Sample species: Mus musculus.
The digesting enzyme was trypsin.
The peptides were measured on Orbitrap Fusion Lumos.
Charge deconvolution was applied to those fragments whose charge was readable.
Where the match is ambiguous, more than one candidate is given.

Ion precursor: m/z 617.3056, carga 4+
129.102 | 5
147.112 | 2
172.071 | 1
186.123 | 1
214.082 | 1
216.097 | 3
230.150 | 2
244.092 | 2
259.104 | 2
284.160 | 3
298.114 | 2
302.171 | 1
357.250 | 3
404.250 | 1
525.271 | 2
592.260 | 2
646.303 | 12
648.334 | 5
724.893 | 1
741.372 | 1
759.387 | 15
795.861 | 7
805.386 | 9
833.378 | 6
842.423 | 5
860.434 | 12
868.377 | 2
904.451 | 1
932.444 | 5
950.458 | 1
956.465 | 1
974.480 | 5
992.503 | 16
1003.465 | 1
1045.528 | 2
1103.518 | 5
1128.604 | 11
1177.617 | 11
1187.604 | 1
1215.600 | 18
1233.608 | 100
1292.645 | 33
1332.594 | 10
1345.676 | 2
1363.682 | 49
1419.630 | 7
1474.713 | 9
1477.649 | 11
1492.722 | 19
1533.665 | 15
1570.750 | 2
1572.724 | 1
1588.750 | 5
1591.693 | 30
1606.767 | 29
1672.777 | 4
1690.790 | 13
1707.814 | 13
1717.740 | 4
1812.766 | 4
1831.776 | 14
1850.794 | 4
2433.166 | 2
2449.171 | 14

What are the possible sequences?
  TKVDSDITNEADGKPQTFDKEK (confidence 99%)

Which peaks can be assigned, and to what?
y1-H2O+ 129.102
y1+ 147.112
int(GK) 186.123
int(TN) 216.097
b2+ 230.150
int(NE) 244.092
y3+ 404.250
b6+ 646.303
y5-H2O+ 648.334
b7-H2O+ 741.372
b7+ 759.387
b8-H2O+ 842.423
b8+ 860.434
b9-H2O+ 956.465
b9+ 974.480
y8+ 992.503
y18-NH3++ 1003.465
b10+ 1103.518
y10+ 1177.617
p++ 1233.608
y11+ 1292.645
y12-H2O+ 1345.676
y12+ 1363.682
y13+ 1492.722
y14-H2O+ 1588.750
y14+ 1606.767
y15-NH3+ 1690.790
y15+ 1707.814

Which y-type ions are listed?
y1, y3, y8, y10, y11, y12, y13, y14 and y15.